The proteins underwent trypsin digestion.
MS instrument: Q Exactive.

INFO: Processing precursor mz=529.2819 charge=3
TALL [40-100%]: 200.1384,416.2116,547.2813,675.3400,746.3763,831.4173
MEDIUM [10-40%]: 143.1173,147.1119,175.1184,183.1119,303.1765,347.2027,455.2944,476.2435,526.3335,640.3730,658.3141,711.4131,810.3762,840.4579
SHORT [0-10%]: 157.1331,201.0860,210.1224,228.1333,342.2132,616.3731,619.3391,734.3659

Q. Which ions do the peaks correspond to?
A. 547.2813 is y5 | 746.3763 is y7 | 675.3400 is y6 | 200.1384 is b2 | 175.1184 is y1 | 476.2435 is y4 | 455.2944 is b5 | 640.3730 is b7 | 711.4131 is b8 | 526.3335 is b6 | 347.2027 is y3 | 840.4579 is b9 | 183.1119 is b2-NH3 | 658.3141 is y6-NH3 | 342.2132 is b4 | 201.0860 is internal AE

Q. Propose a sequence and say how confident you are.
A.
- KAAAIANAEAQAETAR, 99%